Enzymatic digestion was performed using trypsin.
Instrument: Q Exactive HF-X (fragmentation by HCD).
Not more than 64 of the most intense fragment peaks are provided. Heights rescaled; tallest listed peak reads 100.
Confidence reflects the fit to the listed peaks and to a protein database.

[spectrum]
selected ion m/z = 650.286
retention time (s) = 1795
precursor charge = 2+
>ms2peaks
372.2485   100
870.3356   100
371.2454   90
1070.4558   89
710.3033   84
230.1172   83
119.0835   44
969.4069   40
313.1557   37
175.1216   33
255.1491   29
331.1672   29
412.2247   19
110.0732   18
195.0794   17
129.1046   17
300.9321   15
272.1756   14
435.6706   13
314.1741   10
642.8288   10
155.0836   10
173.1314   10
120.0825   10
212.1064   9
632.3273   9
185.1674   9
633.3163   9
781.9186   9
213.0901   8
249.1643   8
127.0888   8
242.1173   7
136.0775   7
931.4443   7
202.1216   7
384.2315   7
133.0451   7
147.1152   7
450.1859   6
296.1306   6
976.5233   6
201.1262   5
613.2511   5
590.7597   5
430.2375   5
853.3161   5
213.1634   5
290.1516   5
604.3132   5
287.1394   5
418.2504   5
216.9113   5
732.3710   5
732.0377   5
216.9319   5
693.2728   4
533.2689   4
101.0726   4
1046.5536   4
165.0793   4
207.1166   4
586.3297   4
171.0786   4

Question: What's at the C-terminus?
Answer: Arginine, written R.

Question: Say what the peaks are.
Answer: 175.12 = y1 +R, 290.15 = y2 +D, 450.19 = y3 +C[+57.0215], 613.25 = y4 +Y, 710.30 = y5 +P, 870.34 = y6 +C[+57.0215], 435.67 = y6^2+, 969.41 = y7 +V, 1070.46 = y8 +T, 230.12 = b2 +TQ, 331.17 = b3 +T, 430.24 = b4 +V, 693.27 = y5-NH3, 853.32 = y6-NH3, 590.76 = y9-H2O^2+, 212.11 = b2-H2O, 213.09 = b2-NH3, 313.16 = b3-H2O, 412.22 = b4-H2O, 202.12 = a2, 173.13 = internal TV-CO, 201.13 = internal TV, 101.07 = immonium Q, 133.05 = immonium C(cam), 136.08 = immonium Y

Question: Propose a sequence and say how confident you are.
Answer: {"TQTVC[+57.0215]PYC[+57.0215]DR": 0.99}

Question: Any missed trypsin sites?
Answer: No.

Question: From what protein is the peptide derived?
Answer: Glutaredoxin (BTBSAS_140013, A0A1D2K7X3, Brochothrix thermosphacta), residues 9 to 18.